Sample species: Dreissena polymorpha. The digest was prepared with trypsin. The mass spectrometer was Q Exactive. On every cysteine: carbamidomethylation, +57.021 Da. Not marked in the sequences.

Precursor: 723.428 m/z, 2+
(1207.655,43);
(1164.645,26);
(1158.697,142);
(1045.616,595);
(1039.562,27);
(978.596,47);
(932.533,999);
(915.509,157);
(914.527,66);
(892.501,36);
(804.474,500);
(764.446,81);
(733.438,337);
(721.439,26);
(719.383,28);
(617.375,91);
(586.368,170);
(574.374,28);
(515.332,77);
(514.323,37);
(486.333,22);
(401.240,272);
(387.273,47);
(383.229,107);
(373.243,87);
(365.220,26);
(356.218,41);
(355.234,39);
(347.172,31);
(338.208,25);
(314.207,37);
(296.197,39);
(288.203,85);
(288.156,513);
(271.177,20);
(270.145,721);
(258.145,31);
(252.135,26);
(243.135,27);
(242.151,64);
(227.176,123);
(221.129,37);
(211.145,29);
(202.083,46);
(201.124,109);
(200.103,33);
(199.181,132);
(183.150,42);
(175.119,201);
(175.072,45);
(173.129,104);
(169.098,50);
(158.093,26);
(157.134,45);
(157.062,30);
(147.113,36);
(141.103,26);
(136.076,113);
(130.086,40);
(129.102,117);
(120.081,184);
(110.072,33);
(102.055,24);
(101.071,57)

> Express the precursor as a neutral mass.
1444.841 Da. Working: subtract the proton mass 1.00728 from the m/z, then multiply by 2.

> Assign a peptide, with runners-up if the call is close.
SSLLIQAFAQVLR (near certain)

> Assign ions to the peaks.
m/z 932.533: y8
m/z 270.145: b3-H2O
m/z 1045.616: y9
m/z 288.156: b3
m/z 804.474: y7
m/z 733.438: y6
m/z 401.240: b4
m/z 175.119: y1
m/z 120.081: imm. F
m/z 586.368: y5
m/z 915.509: y8-NH3
m/z 1158.697: y10
m/z 199.181: internal-LL-CO
m/z 227.176: internal-LL
m/z 201.124: internal-SL
m/z 383.229: b4-H2O
m/z 173.129: internal-SL-CO
m/z 373.243: a4
m/z 288.203: y2
m/z 515.332: y4
m/z 242.151: internal-IQ
m/z 101.071: imm. Q
m/z 387.273: y3
m/z 175.072: b2
m/z 296.197: internal-SLL-H2O
m/z 355.234: internal-LIQ
m/z 314.207: internal-SLL
m/z 514.323: b5
m/z 200.103: internal-QA
m/z 347.172: internal-QAF
m/z 157.062: b2-H2O
m/z 158.093: y1-NH3
m/z 486.333: a5
m/z 271.177: y2-NH3

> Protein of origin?
Peptidase C14 caspase domain-containing protein (DPMN_178169, A0A9D4IIF4), residues 250 to 262.